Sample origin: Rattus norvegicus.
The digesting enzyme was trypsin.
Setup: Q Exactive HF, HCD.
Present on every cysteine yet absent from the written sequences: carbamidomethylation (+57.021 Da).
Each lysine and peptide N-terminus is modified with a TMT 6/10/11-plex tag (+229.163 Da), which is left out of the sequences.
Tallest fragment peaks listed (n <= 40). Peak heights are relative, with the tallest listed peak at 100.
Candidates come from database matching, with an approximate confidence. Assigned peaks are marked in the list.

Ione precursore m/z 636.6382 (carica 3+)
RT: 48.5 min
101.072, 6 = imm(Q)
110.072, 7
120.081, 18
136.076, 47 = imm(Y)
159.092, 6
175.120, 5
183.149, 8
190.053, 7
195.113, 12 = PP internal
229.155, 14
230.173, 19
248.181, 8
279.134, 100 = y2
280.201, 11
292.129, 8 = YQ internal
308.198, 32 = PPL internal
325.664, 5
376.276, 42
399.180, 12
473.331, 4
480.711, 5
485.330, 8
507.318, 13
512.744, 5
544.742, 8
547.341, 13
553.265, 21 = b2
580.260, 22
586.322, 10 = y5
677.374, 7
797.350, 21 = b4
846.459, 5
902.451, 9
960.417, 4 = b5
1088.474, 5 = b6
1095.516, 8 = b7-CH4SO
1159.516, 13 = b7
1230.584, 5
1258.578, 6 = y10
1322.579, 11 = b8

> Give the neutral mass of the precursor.
1906.893 Da, calculated as (m/z − 1.00728) × 3.

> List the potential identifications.
YCPM(ox)YQAYPPLPY (highly likely, 95%)